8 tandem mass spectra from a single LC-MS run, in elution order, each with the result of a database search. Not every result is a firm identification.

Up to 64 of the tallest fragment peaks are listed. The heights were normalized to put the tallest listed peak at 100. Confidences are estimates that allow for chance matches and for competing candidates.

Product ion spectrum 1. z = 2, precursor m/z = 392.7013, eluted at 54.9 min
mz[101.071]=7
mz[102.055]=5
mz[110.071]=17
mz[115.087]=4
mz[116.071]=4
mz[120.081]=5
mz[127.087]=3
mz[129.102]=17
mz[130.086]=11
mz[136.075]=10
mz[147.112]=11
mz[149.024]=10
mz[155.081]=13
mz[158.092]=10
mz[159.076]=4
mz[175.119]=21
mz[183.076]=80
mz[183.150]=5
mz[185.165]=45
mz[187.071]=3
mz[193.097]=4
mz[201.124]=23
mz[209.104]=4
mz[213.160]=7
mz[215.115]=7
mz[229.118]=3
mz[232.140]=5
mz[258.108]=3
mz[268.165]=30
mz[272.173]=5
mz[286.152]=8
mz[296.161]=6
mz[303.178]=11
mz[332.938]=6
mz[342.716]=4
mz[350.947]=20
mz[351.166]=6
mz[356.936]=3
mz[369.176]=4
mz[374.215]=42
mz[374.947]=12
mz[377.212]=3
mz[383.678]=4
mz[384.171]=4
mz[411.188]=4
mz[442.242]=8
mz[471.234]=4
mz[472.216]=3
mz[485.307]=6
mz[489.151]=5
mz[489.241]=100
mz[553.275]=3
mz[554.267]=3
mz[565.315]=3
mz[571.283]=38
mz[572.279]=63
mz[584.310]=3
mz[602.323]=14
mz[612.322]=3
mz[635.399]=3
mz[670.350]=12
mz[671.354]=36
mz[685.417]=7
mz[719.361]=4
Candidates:
  [Formyl]-GPIDAAGR (more likely than not, 80%)
Fragment matches:
mz[101.071]=7 <?>
mz[102.055]=5 <?>
mz[110.071]=17 <?>
mz[115.087]=4 <?>
mz[116.071]=4 <?>
mz[120.081]=5 <?>
mz[127.087]=3 <?>
mz[129.102]=17 <?>
mz[130.086]=11 <?>
mz[136.075]=10 <?>
mz[147.112]=11 <?>
mz[149.024]=10 <?>
mz[155.081]=13 <a2>
mz[158.092]=10 <y1-NH3>
mz[159.076]=4 <DA-CO internal>
mz[175.119]=21 <y1>
mz[183.076]=80 <b2>
mz[183.150]=5 <?>
mz[185.165]=45 <?>
mz[187.071]=3 <DA internal>
mz[193.097]=4 <?>
mz[201.124]=23 <ID-CO internal>
mz[209.104]=4 <?>
mz[213.160]=7 <?>
mz[215.115]=7 <y2-NH3>
mz[229.118]=3 <ID internal>
mz[232.140]=5 <y2>
mz[258.108]=3 <DAA internal>
mz[268.165]=30 <a3>
mz[272.173]=5 <?>
mz[286.152]=8 <y3-NH3>
mz[296.161]=6 <b3>
mz[303.178]=11 <y3>
mz[332.938]=6 <?>
mz[342.716]=4 <?>
mz[350.947]=20 <?>
mz[351.166]=6 <?>
mz[356.936]=3 <?>
mz[369.176]=4 <?>
mz[374.215]=42 <y4>
mz[374.947]=12 <?>
mz[377.212]=3 <?>
mz[383.678]=4 <?>
mz[384.171]=4 <?>
mz[411.188]=4 <b4>
mz[442.242]=8 <?>
mz[471.234]=4 <y5-H2O>
mz[472.216]=3 <y5-NH3>
mz[485.307]=6 <?>
mz[489.151]=5 <?>
mz[489.241]=100 <y5>
mz[553.275]=3 <?>
mz[554.267]=3 <?>
mz[565.315]=3 <?>
mz[571.283]=38 <?>
mz[572.279]=63 <?>
mz[584.310]=3 <y6-H2O>
mz[602.323]=14 <y6>
mz[612.322]=3 <?>
mz[635.399]=3 <?>
mz[670.350]=12 <?>
mz[671.354]=36 <?>
mz[685.417]=7 <?>
mz[719.361]=4 <?>

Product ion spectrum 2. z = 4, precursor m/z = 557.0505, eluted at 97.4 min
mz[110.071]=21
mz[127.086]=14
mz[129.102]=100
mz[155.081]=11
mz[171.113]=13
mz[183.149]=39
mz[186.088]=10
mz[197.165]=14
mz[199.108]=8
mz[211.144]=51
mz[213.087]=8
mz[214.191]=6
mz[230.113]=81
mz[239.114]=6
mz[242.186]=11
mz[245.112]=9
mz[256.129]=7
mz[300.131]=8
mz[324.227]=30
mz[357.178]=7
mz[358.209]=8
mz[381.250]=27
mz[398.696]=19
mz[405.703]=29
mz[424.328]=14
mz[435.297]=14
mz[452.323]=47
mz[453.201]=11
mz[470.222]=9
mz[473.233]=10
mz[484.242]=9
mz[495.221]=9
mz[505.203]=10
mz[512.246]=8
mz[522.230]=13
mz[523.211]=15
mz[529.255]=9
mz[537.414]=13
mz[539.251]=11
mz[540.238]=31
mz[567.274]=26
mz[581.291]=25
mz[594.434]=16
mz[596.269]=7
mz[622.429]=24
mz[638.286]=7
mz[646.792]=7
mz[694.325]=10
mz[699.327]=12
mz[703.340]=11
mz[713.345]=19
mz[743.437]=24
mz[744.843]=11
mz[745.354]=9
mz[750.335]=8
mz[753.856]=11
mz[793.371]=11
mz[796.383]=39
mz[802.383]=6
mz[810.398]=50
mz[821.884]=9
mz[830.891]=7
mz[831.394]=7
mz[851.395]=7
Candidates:
  KIPLLGPTLEDHTPPE[Methyl]DKPN (more likely than not, 70%)
  KIPLLGPTLEDHTPPED[Methyl]KPN (less likely, 15%)
Localization is not certain.
Fragment matches (first sequence):
mz[110.071]=21 <immonium H>
mz[127.086]=14 <?>
mz[129.102]=100 <?>
mz[155.081]=11 <?>
mz[171.113]=13 <?>
mz[183.149]=39 <?>
mz[186.088]=10 <?>
mz[197.165]=14 <?>
mz[199.108]=8 <?>
mz[211.144]=51 <?>
mz[213.087]=8 <y2-NH3>
mz[214.191]=6 <a2>
mz[230.113]=81 <y2>
mz[239.114]=6 <?>
mz[242.186]=11 <b2>
mz[245.112]=9 <?>
mz[256.129]=7 <GPT internal>
mz[300.131]=8 <?>
mz[324.227]=30 <IPL internal>
mz[357.178]=7 <y6++>
mz[358.209]=8 <y3>
mz[381.250]=27 <PLLG internal>
mz[398.696]=19 <?>
mz[405.703]=29 <y7++>
mz[424.328]=14 <a4>
mz[435.297]=14 <b4-NH3>
mz[452.323]=47 <b4>
mz[453.201]=11 <PPE[Methyl]D internal>
mz[470.222]=9 <?>
mz[473.233]=10 <y4>
mz[484.242]=9 <PE[Methyl]DK internal>
mz[495.221]=9 <LEDH internal>
mz[505.203]=10 <?>
mz[512.246]=8 <?>
mz[522.230]=13 <?>
mz[523.211]=15 <?>
mz[529.255]=9 <?>
mz[537.414]=13 <?>
mz[539.251]=11 <?>
mz[540.238]=31 <?>
mz[567.274]=26 <?>
mz[581.291]=25 <PPE[Methyl]DK internal>
mz[594.434]=16 <a6>
mz[596.269]=7 <?>
mz[622.429]=24 <b6>
mz[638.286]=7 <?>
mz[646.792]=7 <y11++>
mz[694.325]=10 <y12-H2O++>
mz[699.327]=12 <?>
mz[703.340]=11 <y12++>
mz[713.345]=19 <y6>
mz[743.437]=24 <?>
mz[744.843]=11 <?>
mz[745.354]=9 <?>
mz[750.335]=8 <?>
mz[753.856]=11 <y13++>
mz[793.371]=11 <y7-NH3>
mz[796.383]=39 <?>
mz[802.383]=6 <y14++>
mz[810.398]=50 <y7>
mz[821.884]=9 <y15-H2O++>
mz[830.891]=7 <y15++>
mz[831.394]=7 <y15++ iso1>
mz[851.395]=7 <?>

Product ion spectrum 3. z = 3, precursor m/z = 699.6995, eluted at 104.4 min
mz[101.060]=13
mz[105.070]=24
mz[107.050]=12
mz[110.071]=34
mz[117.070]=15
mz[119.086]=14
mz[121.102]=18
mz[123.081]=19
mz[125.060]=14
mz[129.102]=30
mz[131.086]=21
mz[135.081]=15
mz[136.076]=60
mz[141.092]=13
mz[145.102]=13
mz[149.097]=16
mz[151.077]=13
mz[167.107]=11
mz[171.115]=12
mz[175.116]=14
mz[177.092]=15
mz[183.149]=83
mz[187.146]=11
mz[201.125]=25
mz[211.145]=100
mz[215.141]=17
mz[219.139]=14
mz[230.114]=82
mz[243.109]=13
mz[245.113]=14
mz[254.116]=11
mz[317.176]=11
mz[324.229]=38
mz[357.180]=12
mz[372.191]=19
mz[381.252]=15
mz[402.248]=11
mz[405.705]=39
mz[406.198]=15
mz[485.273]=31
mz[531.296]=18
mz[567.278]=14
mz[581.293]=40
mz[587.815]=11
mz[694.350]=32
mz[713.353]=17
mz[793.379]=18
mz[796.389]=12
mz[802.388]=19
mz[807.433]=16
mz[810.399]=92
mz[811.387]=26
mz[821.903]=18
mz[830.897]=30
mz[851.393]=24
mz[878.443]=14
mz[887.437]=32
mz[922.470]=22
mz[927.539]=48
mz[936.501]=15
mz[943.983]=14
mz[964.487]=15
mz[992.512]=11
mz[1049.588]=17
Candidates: no peptide assigned

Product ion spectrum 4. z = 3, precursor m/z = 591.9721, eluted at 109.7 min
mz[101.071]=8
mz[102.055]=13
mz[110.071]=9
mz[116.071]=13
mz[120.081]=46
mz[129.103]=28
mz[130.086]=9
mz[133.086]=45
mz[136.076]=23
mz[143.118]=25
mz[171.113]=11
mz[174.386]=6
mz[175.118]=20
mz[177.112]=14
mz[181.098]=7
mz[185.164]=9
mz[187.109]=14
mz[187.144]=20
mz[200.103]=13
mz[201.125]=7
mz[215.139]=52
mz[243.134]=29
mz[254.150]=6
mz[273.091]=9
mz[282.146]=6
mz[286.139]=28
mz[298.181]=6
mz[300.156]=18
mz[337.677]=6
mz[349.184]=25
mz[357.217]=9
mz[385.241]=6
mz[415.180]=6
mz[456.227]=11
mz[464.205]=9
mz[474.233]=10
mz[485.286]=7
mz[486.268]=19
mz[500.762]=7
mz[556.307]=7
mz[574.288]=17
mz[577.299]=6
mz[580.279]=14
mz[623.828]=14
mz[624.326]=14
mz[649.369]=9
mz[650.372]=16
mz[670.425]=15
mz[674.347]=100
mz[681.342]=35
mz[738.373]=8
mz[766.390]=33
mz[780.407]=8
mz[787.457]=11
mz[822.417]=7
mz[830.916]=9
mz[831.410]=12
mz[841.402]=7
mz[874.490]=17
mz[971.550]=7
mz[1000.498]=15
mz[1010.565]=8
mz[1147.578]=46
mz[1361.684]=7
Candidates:
  LEGIDVFD[Dehydrated]TKPLDSSR (about even, 55%)
  LEGIDVFDT[Dehydrated]KPLDSSR (less likely, 35%)
Localization is not certain.
Fragment matches (first sequence):
mz[101.071]=8 <?>
mz[102.055]=13 <immonium E>
mz[110.071]=9 <?>
mz[116.071]=13 <?>
mz[120.081]=46 <immonium F>
mz[129.103]=28 <?>
mz[130.086]=9 <?>
mz[133.086]=45 <?>
mz[136.076]=23 <?>
mz[143.118]=25 <GI-CO internal>
mz[171.113]=11 <GI internal>
mz[174.386]=6 <?>
mz[175.118]=20 <y1>
mz[177.112]=14 <?>
mz[181.098]=7 <?>
mz[185.164]=9 <?>
mz[187.109]=14 <?>
mz[187.144]=20 <?>
mz[200.103]=13 <?>
mz[201.125]=7 <?>
mz[215.139]=52 <a2>
mz[243.134]=29 <b2>
mz[254.150]=6 <?>
mz[273.091]=9 <?>
mz[282.146]=6 <b3-H2O>
mz[286.139]=28 <GID internal>
mz[298.181]=6 <?>
mz[300.156]=18 <b3>
mz[337.677]=6 <y6++>
mz[349.184]=25 <y3>
mz[357.217]=9 <?>
mz[385.241]=6 <?>
mz[415.180]=6 <EGID internal>
mz[456.227]=11 <?>
mz[464.205]=9 <y4>
mz[474.233]=10 <FD[Dehydrated]TK internal>
mz[485.286]=7 <?>
mz[486.268]=19 <?>
mz[500.762]=7 <y9++>
mz[556.307]=7 <?>
mz[574.288]=17 <y10++>
mz[577.299]=6 <y5>
mz[580.279]=14 <?>
mz[623.828]=14 <y11++>
mz[624.326]=14 <y11++ iso1>
mz[649.369]=9 <?>
mz[650.372]=16 <?>
mz[670.425]=15 <?>
mz[674.347]=100 <y6>
mz[681.342]=35 <y12++>
mz[738.373]=8 <?>
mz[766.390]=33 <y14++>
mz[780.407]=8 <?>
mz[787.457]=11 <?>
mz[822.417]=7 <?>
mz[830.916]=9 <y15++>
mz[831.410]=12 <y15++ iso1>
mz[841.402]=7 <?>
mz[874.490]=17 <?>
mz[971.550]=7 <?>
mz[1000.498]=15 <y9>
mz[1010.565]=8 <?>
mz[1147.578]=46 <y10>
mz[1361.684]=7 <y12>

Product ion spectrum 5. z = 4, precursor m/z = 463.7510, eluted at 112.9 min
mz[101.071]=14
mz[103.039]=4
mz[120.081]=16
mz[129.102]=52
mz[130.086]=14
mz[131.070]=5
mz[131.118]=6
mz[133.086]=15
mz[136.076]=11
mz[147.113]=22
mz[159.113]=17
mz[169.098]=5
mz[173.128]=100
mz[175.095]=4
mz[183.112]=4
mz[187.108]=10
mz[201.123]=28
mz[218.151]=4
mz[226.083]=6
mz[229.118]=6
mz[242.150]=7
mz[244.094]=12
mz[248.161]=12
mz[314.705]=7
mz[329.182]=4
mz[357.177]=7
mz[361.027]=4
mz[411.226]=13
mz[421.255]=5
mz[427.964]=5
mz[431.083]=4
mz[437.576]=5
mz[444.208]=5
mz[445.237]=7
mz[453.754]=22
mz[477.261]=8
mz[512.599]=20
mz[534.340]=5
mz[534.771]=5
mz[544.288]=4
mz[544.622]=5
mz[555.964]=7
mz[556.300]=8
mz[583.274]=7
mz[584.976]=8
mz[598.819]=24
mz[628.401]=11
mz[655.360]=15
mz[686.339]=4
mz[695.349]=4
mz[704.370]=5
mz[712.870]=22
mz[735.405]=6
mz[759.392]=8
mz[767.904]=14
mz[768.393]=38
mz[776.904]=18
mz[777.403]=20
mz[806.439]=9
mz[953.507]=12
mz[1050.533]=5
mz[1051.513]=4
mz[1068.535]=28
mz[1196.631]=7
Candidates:
  VSLQDIKDFAD[Dehydrated]KVYTK (highly likely, 85%)
Residues the ladder does not order: D11-V13
Fragment matches:
mz[101.071]=14 <immonium Q>
mz[103.039]=4 <?>
mz[120.081]=16 <immonium F>
mz[129.102]=52 <y1-H2O>
mz[130.086]=14 <y1-NH3>
mz[131.070]=5 <?>
mz[131.118]=6 <?>
mz[133.086]=15 <?>
mz[136.076]=11 <immonium Y>
mz[147.113]=22 <y1>
mz[159.113]=17 <a2>
mz[169.098]=5 <b2-H2O>
mz[173.128]=100 <SL-CO internal>
mz[175.095]=4 <?>
mz[183.112]=4 <SL-H2O internal>
mz[187.108]=10 <b2>
mz[201.123]=28 <SL internal>
mz[218.151]=4 <?>
mz[226.083]=6 <?>
mz[229.118]=6 <DI internal>
mz[242.150]=7 <LQ internal>
mz[244.094]=12 <QD internal>
mz[248.161]=12 <y2>
mz[314.705]=7 <?>
mz[329.182]=4 <SLQ internal>
mz[357.177]=7 <LQD internal>
mz[361.027]=4 <?>
mz[411.226]=13 <y3>
mz[421.255]=5 <?>
mz[427.964]=5 <?>
mz[431.083]=4 <?>
mz[437.576]=5 <?>
mz[444.208]=5 <SLQD internal>
mz[445.237]=7 <?>
mz[453.754]=22 <?>
mz[477.261]=8 <y8++>
mz[512.599]=20 <?>
mz[534.340]=5 <?>
mz[534.771]=5 <y9++>
mz[544.288]=4 <?>
mz[544.622]=5 <?>
mz[555.964]=7 <y14+++>
mz[556.300]=8 <y14+++ iso1>
mz[583.274]=7 <?>
mz[584.976]=8 <y15+++>
mz[598.819]=24 <y10++>
mz[628.401]=11 <?>
mz[655.360]=15 <y11++>
mz[686.339]=4 <?>
mz[695.349]=4 <?>
mz[704.370]=5 <?>
mz[712.870]=22 <y12++>
mz[735.405]=6 <y6>
mz[759.392]=8 <?>
mz[767.904]=14 <y13-H2O++>
mz[768.393]=38 <y13-NH3++>
mz[776.904]=18 <y13++>
mz[777.403]=20 <y13++ iso1>
mz[806.439]=9 <y7>
mz[953.507]=12 <y8>
mz[1050.533]=5 <y9-H2O>
mz[1051.513]=4 <y9-NH3>
mz[1068.535]=28 <y9>
mz[1196.631]=7 <y10>

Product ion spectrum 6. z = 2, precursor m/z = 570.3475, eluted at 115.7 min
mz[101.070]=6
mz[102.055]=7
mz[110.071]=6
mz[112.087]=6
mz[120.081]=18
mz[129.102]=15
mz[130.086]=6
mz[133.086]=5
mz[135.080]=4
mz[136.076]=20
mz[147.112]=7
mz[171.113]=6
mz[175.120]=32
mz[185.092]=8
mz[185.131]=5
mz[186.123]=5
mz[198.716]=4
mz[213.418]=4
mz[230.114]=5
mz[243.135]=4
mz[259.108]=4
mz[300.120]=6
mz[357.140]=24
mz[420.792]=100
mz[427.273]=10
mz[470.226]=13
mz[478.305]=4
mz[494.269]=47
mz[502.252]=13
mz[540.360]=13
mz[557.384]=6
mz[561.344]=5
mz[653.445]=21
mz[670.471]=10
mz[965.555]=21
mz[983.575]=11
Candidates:
  [Formyl]-VGDGLLLIRR (highly likely, 90%)
Residues the ladder does not order: V1-G2, L7-R9
Fragment matches:
mz[101.070]=6 <?>
mz[102.055]=7 <?>
mz[110.071]=6 <?>
mz[112.087]=6 <immonium R-NH3>
mz[120.081]=18 <?>
mz[129.102]=15 <?>
mz[130.086]=6 <?>
mz[133.086]=5 <?>
mz[135.080]=4 <?>
mz[136.076]=20 <?>
mz[147.112]=7 <?>
mz[171.113]=6 <GL internal>
mz[175.120]=32 <y1>
mz[185.092]=8 <b2>
mz[185.131]=5 <?>
mz[186.123]=5 <?>
mz[198.716]=4 <?>
mz[213.418]=4 <?>
mz[230.114]=5 <?>
mz[243.135]=4 <?>
mz[259.108]=4 <?>
mz[300.120]=6 <b3>
mz[357.140]=24 <b4>
mz[420.792]=100 <y7++>
mz[427.273]=10 <y3-NH3>
mz[470.226]=13 <b5>
mz[478.305]=4 <y8++>
mz[494.269]=47 <?>
mz[502.252]=13 <?>
mz[540.360]=13 <y4-NH3>
mz[557.384]=6 <y4>
mz[561.344]=5 <prec-H2O++>
mz[653.445]=21 <y5-NH3>
mz[670.471]=10 <y5>
mz[965.555]=21 <?>
mz[983.575]=11 <?>

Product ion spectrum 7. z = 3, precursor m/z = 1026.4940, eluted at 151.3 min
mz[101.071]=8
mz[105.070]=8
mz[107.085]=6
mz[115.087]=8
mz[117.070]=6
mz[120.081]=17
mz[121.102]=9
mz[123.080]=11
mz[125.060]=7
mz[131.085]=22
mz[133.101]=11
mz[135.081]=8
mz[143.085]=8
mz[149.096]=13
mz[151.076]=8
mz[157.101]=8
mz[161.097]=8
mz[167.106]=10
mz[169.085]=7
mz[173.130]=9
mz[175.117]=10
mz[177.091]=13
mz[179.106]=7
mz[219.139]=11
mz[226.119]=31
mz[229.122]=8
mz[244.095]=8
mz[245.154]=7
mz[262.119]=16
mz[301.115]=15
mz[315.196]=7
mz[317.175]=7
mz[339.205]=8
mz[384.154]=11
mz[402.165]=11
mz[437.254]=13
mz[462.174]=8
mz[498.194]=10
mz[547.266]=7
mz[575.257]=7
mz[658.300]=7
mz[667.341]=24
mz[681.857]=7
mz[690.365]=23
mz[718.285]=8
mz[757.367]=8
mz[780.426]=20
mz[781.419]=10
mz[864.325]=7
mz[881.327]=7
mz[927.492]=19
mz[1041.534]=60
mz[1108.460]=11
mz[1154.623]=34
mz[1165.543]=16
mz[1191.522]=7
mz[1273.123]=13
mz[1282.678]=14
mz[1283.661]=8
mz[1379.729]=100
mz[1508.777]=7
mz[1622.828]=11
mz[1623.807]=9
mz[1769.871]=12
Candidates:
  DGQTNW[Oxidation]YNITVFNEPQINFLTEYVR (more likely than not, 70%)
Fragment matches:
mz[101.071]=8 <immonium Q>
mz[105.070]=8 <?>
mz[107.085]=6 <?>
mz[115.087]=8 <?>
mz[117.070]=6 <?>
mz[120.081]=17 <immonium F>
mz[121.102]=9 <?>
mz[123.080]=11 <?>
mz[125.060]=7 <?>
mz[131.085]=22 <?>
mz[133.101]=11 <?>
mz[135.081]=8 <?>
mz[143.085]=8 <?>
mz[149.096]=13 <?>
mz[151.076]=8 <?>
mz[157.101]=8 <?>
mz[161.097]=8 <?>
mz[167.106]=10 <?>
mz[169.085]=7 <?>
mz[173.130]=9 <?>
mz[175.117]=10 <y1>
mz[177.091]=13 <?>
mz[179.106]=7 <?>
mz[219.139]=11 <?>
mz[226.119]=31 <PQ internal>
mz[229.122]=8 <?>
mz[244.095]=8 <?>
mz[245.154]=7 <?>
mz[262.119]=16 <FN internal>
mz[301.115]=15 <b3>
mz[315.196]=7 <?>
mz[317.175]=7 <?>
mz[339.205]=8 <PQI internal>
mz[384.154]=11 <b4-H2O>
mz[402.165]=11 <b4>
mz[437.254]=13 <y3>
mz[462.174]=8 <?>
mz[498.194]=10 <b5-H2O>
mz[547.266]=7 <?>
mz[575.257]=7 <?>
mz[658.300]=7 <?>
mz[667.341]=24 <y5>
mz[681.857]=7 <y11-NH3++>
mz[690.365]=23 <y11++>
mz[718.285]=8 <b6>
mz[757.367]=8 <?>
mz[780.426]=20 <y6>
mz[781.419]=10 <?>
mz[864.325]=7 <b7-NH3>
mz[881.327]=7 <b7>
mz[927.492]=19 <y7>
mz[1041.534]=60 <y8>
mz[1108.460]=11 <b9>
mz[1154.623]=34 <y9>
mz[1165.543]=16 <?>
mz[1191.522]=7 <b10-H2O>
mz[1273.123]=13 <y20-NH3++>
mz[1282.678]=14 <y10>
mz[1283.661]=8 <?>
mz[1379.729]=100 <y11>
mz[1508.777]=7 <y12>
mz[1622.828]=11 <y13>
mz[1623.807]=9 <?>
mz[1769.871]=12 <y14>

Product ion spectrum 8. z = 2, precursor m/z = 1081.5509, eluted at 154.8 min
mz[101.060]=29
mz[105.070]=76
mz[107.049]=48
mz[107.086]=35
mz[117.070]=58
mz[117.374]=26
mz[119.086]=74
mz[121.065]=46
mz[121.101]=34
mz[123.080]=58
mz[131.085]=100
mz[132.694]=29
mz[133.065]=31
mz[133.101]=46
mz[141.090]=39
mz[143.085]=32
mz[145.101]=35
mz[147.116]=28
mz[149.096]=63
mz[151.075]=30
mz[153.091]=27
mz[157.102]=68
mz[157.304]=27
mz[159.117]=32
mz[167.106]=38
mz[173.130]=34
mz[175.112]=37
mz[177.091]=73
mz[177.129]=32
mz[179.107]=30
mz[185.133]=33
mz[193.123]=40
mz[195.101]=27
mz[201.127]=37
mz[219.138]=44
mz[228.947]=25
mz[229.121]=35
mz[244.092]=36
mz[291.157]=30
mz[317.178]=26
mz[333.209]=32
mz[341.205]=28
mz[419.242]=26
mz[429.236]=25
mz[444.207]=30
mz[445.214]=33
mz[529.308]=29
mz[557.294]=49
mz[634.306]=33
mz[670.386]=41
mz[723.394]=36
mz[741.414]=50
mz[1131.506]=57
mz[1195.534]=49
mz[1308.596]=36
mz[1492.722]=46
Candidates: none found

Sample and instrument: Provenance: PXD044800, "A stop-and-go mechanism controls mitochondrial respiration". In terms of species, the sample is from Saccharomyces cerevisiae. Proteolysis: trypsin. Acquired on Orbitrap Exploris 480.